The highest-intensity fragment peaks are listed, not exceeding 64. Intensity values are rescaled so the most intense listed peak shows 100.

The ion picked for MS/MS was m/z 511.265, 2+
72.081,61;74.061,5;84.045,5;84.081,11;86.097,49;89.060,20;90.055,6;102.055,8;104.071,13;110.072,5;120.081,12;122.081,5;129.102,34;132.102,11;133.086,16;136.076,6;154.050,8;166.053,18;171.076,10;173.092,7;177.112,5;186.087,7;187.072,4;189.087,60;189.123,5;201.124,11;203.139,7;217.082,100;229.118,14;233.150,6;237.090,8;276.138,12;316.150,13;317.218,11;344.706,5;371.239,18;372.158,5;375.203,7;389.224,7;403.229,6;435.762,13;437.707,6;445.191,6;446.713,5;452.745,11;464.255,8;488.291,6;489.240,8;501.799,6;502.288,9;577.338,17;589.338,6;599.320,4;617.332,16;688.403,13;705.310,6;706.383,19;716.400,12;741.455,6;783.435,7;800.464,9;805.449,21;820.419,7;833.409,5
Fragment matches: 90.055 = y1, 189.123 = y2, 317.218 = y3, 464.255 = y4, 577.338 = y5, 706.383 = y6, 805.449 = y7, 403.229 = y7++, 217.082 = b2, 316.150 = b3, 445.191 = b4, 705.310 = b6, 833.409 = b7, 741.455 = y7-CH4SO, 189.087 = a2, 201.124 = int(EV-CO), 229.118 = int(EV), 276.138 = int(M(+15.99)K), 375.203 = int(M(+15.99)KV), 389.224 = int(LM(+15.99)K), 488.291 = int(LM(+15.99)KV), 489.240 = int(VELM(+15.99)), 72.081 = imm V, 84.045 = imm E-H2O, 84.081 = imm K-NH3, 86.097 = imm L/I, 102.055 = imm E
Candidates, best first:
#1 SEVELM(+15.99)KVA (prob. 99%)
Molecular formula: C43H76N10O16S | Theoretical neutral mass: 1020.5161 Da | Share of listed intensity explained: 58% | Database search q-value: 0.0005 | Observed mass: 1020.515 Da | Residues whose order the peaks leave open: S1-E2

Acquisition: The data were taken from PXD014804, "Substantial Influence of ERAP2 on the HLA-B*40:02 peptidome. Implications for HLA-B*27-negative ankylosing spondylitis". Sampled organism(s): Homo sapiens. Conditions of this sample: strain: HMy2.C1R transfected with HLA-B*40:02; material: B lymphoblastoid cells; extract: HLA class I-bound peptides (W6/32 immunoaffinity, acid elution). Enzyme: none (no digestion step). Spectra from Q Exactive, fragmentation method HCD.